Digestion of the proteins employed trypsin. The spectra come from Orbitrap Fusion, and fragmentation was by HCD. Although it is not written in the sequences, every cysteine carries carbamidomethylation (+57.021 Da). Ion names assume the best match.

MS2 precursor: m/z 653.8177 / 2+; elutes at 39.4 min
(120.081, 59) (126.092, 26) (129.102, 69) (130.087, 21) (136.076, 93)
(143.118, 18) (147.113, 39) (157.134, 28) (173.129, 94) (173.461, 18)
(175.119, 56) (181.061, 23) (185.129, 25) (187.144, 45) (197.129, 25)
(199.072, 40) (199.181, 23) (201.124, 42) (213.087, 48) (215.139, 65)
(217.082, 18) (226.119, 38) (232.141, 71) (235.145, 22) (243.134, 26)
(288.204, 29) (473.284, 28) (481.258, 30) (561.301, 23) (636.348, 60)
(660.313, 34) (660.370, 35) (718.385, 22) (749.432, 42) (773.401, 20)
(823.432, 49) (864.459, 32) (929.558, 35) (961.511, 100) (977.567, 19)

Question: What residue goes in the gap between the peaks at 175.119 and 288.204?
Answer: For a gap of 113.085, the match is leucine or isoleucine (L/I), with residue mass 113.084.

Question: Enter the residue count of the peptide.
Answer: 11 residues long.

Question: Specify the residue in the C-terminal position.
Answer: R, that is, arginine.

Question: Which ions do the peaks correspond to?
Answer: 175.119 [y1] | 288.204 [y2] | 473.284 [y4] | 636.348 [y5] | 749.432 [y6] | 864.459 [y7] | 961.511 [y8] | 481.258 [y8 2+] | 217.082 [b2] | 199.072 [b2-H2O] | 136.076 [immonium Y]

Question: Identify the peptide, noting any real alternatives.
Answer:
#1 ESEPDIYNAIR (almost certain, 99%)